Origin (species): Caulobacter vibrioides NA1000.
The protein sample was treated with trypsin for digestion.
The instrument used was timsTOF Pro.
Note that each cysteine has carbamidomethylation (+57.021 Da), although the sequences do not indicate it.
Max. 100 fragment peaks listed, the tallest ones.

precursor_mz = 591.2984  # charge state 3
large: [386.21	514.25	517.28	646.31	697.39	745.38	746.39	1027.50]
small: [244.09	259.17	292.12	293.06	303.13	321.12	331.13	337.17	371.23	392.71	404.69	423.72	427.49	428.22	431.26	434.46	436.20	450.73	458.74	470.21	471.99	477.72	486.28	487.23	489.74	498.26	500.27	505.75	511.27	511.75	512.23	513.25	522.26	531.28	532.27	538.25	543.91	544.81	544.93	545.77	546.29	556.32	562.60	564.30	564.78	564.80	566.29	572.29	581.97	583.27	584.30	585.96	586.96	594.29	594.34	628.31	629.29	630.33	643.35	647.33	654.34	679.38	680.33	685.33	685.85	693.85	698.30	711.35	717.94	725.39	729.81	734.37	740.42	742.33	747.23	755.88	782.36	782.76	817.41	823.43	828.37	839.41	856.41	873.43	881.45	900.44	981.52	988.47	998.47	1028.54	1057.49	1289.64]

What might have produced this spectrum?
AKGEPTLSDQVENLDR
Probability: 99%

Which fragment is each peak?
331.13  int SDQ
386.21  b4
392.71  b8²⁺
428.22  y7-H2O²⁺
505.75  b10-NH3²⁺
514.25  b10²⁺
517.28  y4
538.25  y9²⁺
566.29  b6-H2O
584.30  b6
628.31  b12²⁺
629.29  y5-NH3
646.31  y5
679.38  b7-H2O
685.33  b13²⁺
693.85  y12²⁺
697.39  b7
745.38  y6
856.41  y7-NH3
873.43  y7
881.45  b9-H2O
988.47  y8
1027.50  b10
1057.49  y9-H2O
1289.64  y11